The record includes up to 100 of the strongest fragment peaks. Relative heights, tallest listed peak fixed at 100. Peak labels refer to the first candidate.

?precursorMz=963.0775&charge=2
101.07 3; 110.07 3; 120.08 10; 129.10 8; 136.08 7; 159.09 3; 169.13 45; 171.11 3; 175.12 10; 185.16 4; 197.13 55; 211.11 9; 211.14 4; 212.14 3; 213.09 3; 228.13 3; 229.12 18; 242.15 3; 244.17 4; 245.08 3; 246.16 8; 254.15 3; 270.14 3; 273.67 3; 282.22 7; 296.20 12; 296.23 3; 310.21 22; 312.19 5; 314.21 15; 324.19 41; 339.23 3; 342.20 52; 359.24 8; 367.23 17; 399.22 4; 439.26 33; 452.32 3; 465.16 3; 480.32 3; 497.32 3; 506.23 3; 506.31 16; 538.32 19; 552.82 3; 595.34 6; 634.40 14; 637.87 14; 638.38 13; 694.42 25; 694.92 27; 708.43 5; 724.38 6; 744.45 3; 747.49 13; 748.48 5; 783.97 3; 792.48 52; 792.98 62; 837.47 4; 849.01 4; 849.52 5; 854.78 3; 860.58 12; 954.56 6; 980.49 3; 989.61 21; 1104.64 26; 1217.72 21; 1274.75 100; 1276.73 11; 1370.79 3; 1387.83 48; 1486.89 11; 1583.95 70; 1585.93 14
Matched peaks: 175.12 = y1 +R; 246.16 = y2 +A; 359.24 = y3 +I; 506.31 = y4 +F; 634.40 = y5 +K; 747.49 = y6 +L; 860.58 = y7 +L; 989.61 = y8 +E; 1104.64 = y9 +D; 1217.72 = y10 +L; 1274.75 = y11 +G; 637.87 = y11²⁺; 1387.83 = y12 +I; 694.42 = y12²⁺; 1486.89 = y13 +V; 1583.95 = y14 +P; 792.48 = y14²⁺; 849.01 = y15²⁺ +L; 229.12 = b2 +(fo)-IS; 342.20 = b3 +L; 439.26 = b4 +P; 538.32 = b5 +V; 708.43 = b7 +IG; 1370.79 = y12-NH3; 211.11 = b2-H2O; 324.19 = b3-H2O; 314.21 = a3; 954.56 = parent-NH3²⁺; 169.13 = int. PV-CO; 171.11 = int. IG; 197.13 = int. PV; 211.14 = int. LP; 245.08 = int. DE; 310.21 = int. LPV; 367.23 = int. PVIG; 399.22 = int. IGLD; 480.32 = int. PVIGL; 595.34 = int. PVIGLD; 120.08 = immonium F; 694.92 = y12²⁺ isotope; 792.98 = y14²⁺ isotope
Peptide matches:
#1 (fo)-ISLPVIGLDELLKFIAR: fairly high, 85%
#2 IS(fo)LPVIGLDELLKFIAR: very low, 5%
PTMs: formylation on the N-terminus; Formula: C91H153N21O24; Theoretical neutral mass: 1924.1397 Da; Mass error: +0.4 ppm; Matched intensity: 85%; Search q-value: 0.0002; From protein: Sarcoplasmic/endoplasmic reticulum calcium ATPase 1 (Atp2a1, Q8R429); Protein's organism: Mus musculus; Order not shown by the fragments: I1-S2

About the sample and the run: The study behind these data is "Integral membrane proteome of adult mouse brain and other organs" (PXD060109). Sample: Mus musculus. Sample details: genotype: wild type; material: skeletal muscle; extract: integral membrane fraction (carbonate-extracted); time: adult. Digested with trypsin.